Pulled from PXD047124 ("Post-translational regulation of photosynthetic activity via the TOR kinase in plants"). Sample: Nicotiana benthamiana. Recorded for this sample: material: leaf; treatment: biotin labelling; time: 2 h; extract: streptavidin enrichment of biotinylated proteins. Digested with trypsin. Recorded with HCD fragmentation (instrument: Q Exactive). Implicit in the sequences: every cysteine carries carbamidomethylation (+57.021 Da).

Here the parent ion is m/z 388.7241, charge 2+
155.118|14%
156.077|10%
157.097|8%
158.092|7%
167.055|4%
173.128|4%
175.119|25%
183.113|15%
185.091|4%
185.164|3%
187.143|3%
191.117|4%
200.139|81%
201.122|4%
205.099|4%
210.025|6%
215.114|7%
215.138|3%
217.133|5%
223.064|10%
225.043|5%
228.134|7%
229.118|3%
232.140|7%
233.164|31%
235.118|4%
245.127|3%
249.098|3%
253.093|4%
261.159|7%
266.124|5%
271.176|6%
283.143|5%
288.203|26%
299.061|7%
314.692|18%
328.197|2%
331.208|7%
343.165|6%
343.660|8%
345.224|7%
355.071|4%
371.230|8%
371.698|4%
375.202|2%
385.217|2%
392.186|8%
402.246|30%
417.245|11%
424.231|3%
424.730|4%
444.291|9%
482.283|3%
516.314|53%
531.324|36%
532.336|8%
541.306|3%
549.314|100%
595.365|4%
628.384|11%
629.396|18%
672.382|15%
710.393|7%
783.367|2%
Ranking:
1) NIFGLGR: almost certain
Modified residues: none
Error: -0.5 ppm
Cleavages seen: 5 of 6
Precursor neutral mass: 775.434 Da
Residues whose order the peaks leave open: N1-I2
Identified fragments:
155.118|14% ?
156.077|10% ?
157.097|8% ?
158.092|7% y1-17
167.055|4% ?
173.128|4% ?
175.119|25% y1
183.113|15% ?
185.091|4% ?
185.164|3% ?
187.143|3% ?
191.117|4% ?
200.139|81% a2
201.122|4% ?
205.099|4% ?
210.025|6% ?
215.114|7% y2-17
215.138|3% ?
217.133|5% ?
223.064|10% ?
225.043|5% ?
228.134|7% b2
229.118|3% ?
232.140|7% y2
233.164|31% ?
235.118|4% ?
245.127|3% ?
249.098|3% ?
253.093|4% ?
261.159|7% ?
266.124|5% ?
271.176|6% ?
283.143|5% ?
288.203|26% ?
299.061|7% ?
314.692|18% ?
328.197|2% y3-17
331.208|7% ?
343.165|6% ?
343.660|8% ?
345.224|7% y3
355.071|4% ?
371.230|8% ?
371.698|4% ?
375.202|2% b3
385.217|2% y4-17
392.186|8% ?
402.246|30% y4
417.245|11% ?
424.231|3% ?
424.730|4% ?
444.291|9% ?
482.283|3% ?
516.314|53% ?
531.324|36% ?
532.336|8% ?
541.306|3% ?
549.314|100% y5
595.365|4% ?
628.384|11% ?
629.396|18% ?
672.382|15% ?
710.393|7% ?
783.367|2% ?